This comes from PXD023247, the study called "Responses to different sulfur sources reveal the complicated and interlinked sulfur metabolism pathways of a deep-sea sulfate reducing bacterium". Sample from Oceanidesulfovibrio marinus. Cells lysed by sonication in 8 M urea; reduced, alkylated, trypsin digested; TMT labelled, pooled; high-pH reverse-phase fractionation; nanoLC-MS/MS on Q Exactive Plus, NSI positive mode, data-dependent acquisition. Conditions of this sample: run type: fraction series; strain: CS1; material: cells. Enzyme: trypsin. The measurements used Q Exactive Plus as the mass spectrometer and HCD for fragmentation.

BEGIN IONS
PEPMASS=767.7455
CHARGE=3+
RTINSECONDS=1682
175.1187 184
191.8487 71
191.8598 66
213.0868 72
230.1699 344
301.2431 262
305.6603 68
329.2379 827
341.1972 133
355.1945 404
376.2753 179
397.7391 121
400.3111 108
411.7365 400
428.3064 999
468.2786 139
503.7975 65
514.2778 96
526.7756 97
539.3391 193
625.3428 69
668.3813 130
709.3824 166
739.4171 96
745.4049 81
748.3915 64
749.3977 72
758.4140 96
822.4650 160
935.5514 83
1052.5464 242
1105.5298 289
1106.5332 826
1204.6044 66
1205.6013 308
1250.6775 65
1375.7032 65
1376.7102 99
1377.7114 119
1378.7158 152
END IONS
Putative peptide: [+229.1629]-EHGGVIIAQDPDTAEYK[+229.1629] (99%)
PTMs: a TMT 6/10/11-plex tag on the N-terminus and a TMT 6/10/11-plex tag on K17
Molecular formula: C96[13C]8H163N23[15N]2O33
Calculated mass: 2300.2054 Da
Error: +4.0 ppm
Measured neutral mass: 2300.215 Da
Residues the ladder does not order: E1-G4, Q9-D10, P11-T13
Marked peaks: 230.17 = cleaved tag, 305.66 = b4++, 355.19 = b5++, 376.28 = y1, 411.74 = b6++, 468.28 = b7++, 503.80 = b8++, 526.78 = y7++, 539.34 = y2, 625.34 = b10++, 668.38 = y3, 709.38 = b5, 739.42 = y4, 822.47 = b6, 935.55 = b7, 1052.55 = y7